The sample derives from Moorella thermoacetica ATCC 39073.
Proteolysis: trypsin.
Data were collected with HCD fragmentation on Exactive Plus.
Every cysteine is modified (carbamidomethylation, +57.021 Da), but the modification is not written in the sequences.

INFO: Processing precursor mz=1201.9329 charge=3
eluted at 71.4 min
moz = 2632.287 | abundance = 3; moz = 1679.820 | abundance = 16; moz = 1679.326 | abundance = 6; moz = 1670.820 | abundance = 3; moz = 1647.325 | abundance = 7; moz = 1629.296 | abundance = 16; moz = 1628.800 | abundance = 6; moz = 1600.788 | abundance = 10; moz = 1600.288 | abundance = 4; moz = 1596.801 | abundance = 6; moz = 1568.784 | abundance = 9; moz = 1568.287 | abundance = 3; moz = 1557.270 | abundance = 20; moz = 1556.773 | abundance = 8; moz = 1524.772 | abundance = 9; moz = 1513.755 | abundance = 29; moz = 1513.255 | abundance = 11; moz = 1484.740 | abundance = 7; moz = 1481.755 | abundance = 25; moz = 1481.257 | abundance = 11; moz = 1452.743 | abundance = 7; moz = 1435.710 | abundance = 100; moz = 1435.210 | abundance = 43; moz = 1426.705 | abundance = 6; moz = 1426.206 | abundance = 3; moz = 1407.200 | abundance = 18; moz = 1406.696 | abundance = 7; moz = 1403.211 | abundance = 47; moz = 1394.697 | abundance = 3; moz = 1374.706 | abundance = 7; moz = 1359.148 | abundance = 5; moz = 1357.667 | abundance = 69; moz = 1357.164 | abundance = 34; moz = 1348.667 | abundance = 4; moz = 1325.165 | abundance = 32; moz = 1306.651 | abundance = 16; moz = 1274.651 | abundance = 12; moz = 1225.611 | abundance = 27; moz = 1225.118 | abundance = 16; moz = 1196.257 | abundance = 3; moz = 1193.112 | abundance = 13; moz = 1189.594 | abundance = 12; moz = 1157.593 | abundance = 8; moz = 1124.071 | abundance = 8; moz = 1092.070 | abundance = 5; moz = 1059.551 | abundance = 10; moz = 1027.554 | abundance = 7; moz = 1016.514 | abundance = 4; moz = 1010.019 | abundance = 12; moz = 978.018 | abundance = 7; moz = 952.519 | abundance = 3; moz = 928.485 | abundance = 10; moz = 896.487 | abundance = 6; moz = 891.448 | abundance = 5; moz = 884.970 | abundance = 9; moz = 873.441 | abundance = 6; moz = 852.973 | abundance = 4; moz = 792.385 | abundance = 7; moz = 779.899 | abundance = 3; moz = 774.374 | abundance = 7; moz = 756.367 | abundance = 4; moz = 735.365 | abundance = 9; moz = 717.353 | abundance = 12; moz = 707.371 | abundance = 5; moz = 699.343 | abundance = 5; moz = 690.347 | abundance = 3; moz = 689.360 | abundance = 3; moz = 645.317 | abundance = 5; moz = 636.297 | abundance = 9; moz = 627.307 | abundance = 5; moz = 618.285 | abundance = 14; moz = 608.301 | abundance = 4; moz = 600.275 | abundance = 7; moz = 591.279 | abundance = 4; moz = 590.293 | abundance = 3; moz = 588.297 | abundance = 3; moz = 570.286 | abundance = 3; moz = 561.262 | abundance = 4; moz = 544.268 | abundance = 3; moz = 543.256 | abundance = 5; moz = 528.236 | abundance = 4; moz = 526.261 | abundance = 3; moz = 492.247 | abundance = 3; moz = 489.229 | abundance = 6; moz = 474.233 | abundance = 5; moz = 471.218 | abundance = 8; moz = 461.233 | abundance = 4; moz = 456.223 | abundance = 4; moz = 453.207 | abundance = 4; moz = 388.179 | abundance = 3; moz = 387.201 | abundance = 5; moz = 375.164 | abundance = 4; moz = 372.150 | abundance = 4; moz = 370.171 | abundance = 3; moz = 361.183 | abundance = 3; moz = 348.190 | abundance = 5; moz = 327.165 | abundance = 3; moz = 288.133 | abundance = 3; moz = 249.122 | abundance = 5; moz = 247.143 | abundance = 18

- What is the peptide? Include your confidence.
  VFTGSSGVGVTYAMEVYSPISGERLPVQM(ox)AIADR, 0.99

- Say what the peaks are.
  {"247.143": "b2", "249.122": "int(FT)", "348.190": "b3", "361.183": "y3", "387.201": "b4-H2O", "474.233": "b5-H2O", "492.247": "b5", "543.256": "int(PVQM(ox)A)", "561.262": "b6-H2O", "608.301": "a7", "618.285": "b7-H2O", "636.297": "b7", "707.371": "a8", "717.353": "b8-H2O", "735.365": "b8", "774.374": "b9-H2O", "779.899": "y14^2", "792.385": "b9", "852.973": "y16-CH4SO^2", "873.441": "b10-H2O", "884.970": "y16^2", "891.448": "b10", "896.487": "y17-CH4SO^2", "928.485": "y17^2", "952.519": "y9-CH4SO", "978.018": "y18-CH4SO^2", "1010.019": "y18^2", "1016.514": "y9", "1027.554": "y19-CH4SO^2", "1059.551": "y19^2", "1092.070": "y20-CH4SO^2", "1124.071": "y20^2", "1157.593": "y21-CH4SO^2", "1189.594": "y21^2", "1193.112": "y22-CH4SO^2", "1196.257": "precursor-NH3^3", "1225.118": "y22^2", "1225.611": "y22^2 iso1", "1274.651": "y23-CH4SO^2", "1306.651": "y23^2", "1325.165": "y24-CH4SO^2", "1357.164": "y24^2", "1357.667": "y24^2 iso1", "1374.706": "y25-CH4SO^2", "1403.211": "y26-CH4SO^2", "1406.696": "y25^2", "1407.200": "y25^2 iso1", "1426.206": "y26-H2O^2", "1426.705": "y26-NH3^2", "1435.210": "y26^2", "1435.710": "y26^2 iso1", "1452.743": "y27-CH4SO^2", "1481.257": "y28-CH4SO^2", "1481.755": "y28-CH4SO^2 iso1", "1484.740": "y27^2", "1513.255": "y28^2", "1513.755": "y28^2 iso1", "1524.772": "y29-CH4SO^2", "1556.773": "y29^2", "1557.270": "y29^2 iso1", "1568.287": "y30-CH4SO^2", "1568.784": "y30-CH4SO^2 iso1", "1596.801": "y31-CH4SO^2", "1600.288": "y30^2", "1600.788": "y30^2 iso1", "1628.800": "y31^2", "1629.296": "y31^2 iso1", "1647.325": "y32-CH4SO^2", "1670.820": "y32-NH3^2", "1679.326": "y32^2", "1679.820": "y32^2 iso1"}

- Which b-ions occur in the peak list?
  b2, b3, b5, b7, b8, b9 and b10.

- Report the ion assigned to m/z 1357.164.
  m/z 1357.164 is labelled y24^2, which refers to the last 24 residues (TYAMEVYSPISGERLPVQMAIADR), charge 2+.

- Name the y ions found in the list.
  y3, y9, y14, y16, y17, y18, y19, y20, y21, y22, y23, y24, y25, y26, y27, y28, y29, y30, y31 and y32.